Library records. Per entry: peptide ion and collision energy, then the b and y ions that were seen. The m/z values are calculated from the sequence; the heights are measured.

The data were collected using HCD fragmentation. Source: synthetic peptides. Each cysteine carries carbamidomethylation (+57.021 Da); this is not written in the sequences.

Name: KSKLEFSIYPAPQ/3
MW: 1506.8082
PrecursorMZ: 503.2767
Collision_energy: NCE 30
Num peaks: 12
147.076 22 y1
244.129 100 y2
412.219 1 y4
467.274 4 b8(2+)
548.805 7 b9(2+)
586.356 1 b5
597.332 6 b10(2+)
632.850 6 b11(2+)
733.424 1 b6
820.456 2 b7
933.540 7 b8
1096.604 9 b9

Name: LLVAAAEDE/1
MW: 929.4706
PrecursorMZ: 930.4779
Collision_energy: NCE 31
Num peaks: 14
148.060 13 y1
227.175 100 b2
263.087 33 y2
326.244 81 b3
392.130 20 y3
397.281 59 b4
463.167 14 y4
468.318 61 b5
534.204 15 y5
539.355 31 b6
605.241 12 y6
668.398 13 b7
704.310 6 y7
783.425 8 b8

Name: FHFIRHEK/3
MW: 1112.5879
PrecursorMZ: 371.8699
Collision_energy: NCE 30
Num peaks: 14
147.113 37 y1
276.155 7 y2
285.135 100 b2
341.703 10 y5(2+)
351.198 5 b5(2+)
413.214 5 y3
415.238 49 y6(2+)
419.727 57 b6(2+)
432.203 10 b3
483.767 49 y7(2+)
569.315 16 y4
682.399 28 y5
829.468 31 y6
838.447 7 b6

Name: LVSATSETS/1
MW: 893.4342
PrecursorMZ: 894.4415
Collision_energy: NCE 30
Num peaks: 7
207.098 75 y2
213.160 100 b2
300.192 100 b3
336.140 46 y3
371.229 65 b4
472.277 90 b5
524.220 46 y5

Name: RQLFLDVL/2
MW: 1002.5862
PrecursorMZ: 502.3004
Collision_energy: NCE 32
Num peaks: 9
132.102 14 y1
231.170 4 y2
273.163 1 b4(2+)
285.167 1 b2
398.251 7 b3
545.319 14 b4
658.404 8 b5
773.430 100 b6
872.499 13 b7

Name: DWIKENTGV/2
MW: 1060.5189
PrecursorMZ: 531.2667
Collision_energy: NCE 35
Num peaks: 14
118.086 28 y1
175.108 36 y2
276.155 10 y3
302.114 100 b2
390.198 4 y4
415.198 10 b3
444.217 3 b7(2+)
519.241 3 y5
647.336 46 y6
672.335 6 b5
760.420 55 y7
786.378 9 b6
887.426 3 b7
944.447 3 b8

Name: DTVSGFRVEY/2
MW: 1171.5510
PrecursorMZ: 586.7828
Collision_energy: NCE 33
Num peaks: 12
182.081 8 y1
217.082 20 b2
316.150 2 b3
403.182 2 b4
566.293 5 y4
713.362 7 y5
763.373 3 b7
770.383 35 y6
857.415 100 y7
862.442 1 b8
956.484 23 y8
991.484 5 b9

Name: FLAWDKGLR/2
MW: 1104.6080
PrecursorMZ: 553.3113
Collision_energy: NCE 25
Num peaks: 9
261.160 44 b2
332.197 22 b3
387.716 11 y6(2+)
423.235 100 y7(2+)
473.319 22 y4
479.777 33 y8(2+)
588.346 22 y5
774.426 44 y6
845.463 89 y7

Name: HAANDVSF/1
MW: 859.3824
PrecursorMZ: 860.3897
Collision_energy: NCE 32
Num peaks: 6
209.103 100 b2
280.140 26 b3
394.183 22 b4
509.210 81 b5
608.279 53 b6
695.311 13 b7

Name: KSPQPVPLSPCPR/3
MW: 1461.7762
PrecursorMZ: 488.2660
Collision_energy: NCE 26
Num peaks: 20
175.119 5 y1
221.126 4 b4(2+)
265.131 11 y4(2+)
269.653 15 b5(2+)
272.172 5 y2
308.647 6 y5(2+)
319.187 10 b6(2+)
367.713 7 b7(2+)
413.716 27 y7(2+)
432.202 1 y3
441.246 57 b4
467.771 3 b9(2+)
529.255 31 y4
538.298 12 b5
616.287 21 y5
637.367 21 b6
729.371 6 y6
826.424 100 y7
847.504 4 b8
934.536 3 b9

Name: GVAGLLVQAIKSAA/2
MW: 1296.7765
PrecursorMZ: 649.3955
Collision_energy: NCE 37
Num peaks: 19
157.097 68 b2
161.092 8 y2
228.134 51 b3
248.124 6 y3
285.156 40 b4
376.219 100 y4
398.240 38 b5
489.303 27 y5
511.324 19 b6
560.340 25 y6
610.392 6 b7
688.399 20 y7
787.467 27 y8
809.488 4 b9
900.551 16 y9
1013.635 3 y10
1070.657 6 y11
1137.699 4 b12
1141.694 3 y12

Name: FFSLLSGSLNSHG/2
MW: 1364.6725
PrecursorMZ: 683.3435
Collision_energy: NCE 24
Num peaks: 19
213.098 4 y2
295.144 36 b2
300.130 4 y3
382.176 25 b3
414.173 8 y4
436.217 4 y9(2+)
495.260 12 b4
527.257 12 y5
536.275 5 y11(2+)
608.344 12 b5
609.809 3 y12(2+)
614.289 6 y6
671.311 44 y7
695.376 6 b6
758.343 100 y8
871.427 53 y9
984.511 17 y10
1071.543 49 y11
1218.611 4 y12